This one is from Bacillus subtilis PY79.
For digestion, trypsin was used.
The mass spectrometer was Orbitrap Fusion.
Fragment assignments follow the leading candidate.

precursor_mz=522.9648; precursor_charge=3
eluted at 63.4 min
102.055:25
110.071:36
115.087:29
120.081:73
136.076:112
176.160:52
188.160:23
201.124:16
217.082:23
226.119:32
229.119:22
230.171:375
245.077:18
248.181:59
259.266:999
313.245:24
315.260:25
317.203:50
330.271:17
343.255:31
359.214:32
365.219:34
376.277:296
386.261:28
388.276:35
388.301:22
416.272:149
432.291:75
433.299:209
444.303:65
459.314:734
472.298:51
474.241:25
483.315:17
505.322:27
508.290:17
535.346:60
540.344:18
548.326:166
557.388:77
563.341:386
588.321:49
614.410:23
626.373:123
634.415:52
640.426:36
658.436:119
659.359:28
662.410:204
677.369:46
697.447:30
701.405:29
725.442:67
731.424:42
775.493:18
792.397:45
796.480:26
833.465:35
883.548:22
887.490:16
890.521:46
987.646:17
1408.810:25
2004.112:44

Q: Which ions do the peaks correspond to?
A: imm(E) at 102.06, imm(F) at 120.08, tag ion at 230.17, b1 at 317.20, y1 at 376.28, a2 at 388.28, b2 at 416.27, y2 at 433.30, a3 at 535.35, y3 at 548.33, b3 at 563.34, a4 at 634.42, y4-H2O at 659.36, b4 at 662.41, y4 at 677.37, b5 at 775.49, y5 at 792.40, b6 at 890.52

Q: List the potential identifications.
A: (tmt)-SVFVLDEN(deam)GK(tmt) (secure, 99%)

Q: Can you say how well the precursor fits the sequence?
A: Against the calculated m/z of 522.9642, the error is +1.2 ppm.

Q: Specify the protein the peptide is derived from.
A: Thiol peroxidase (tpx, P80864), residues 130 to 139.

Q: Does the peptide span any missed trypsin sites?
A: None present.

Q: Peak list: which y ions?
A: y1, y2, y3, y4 and y5.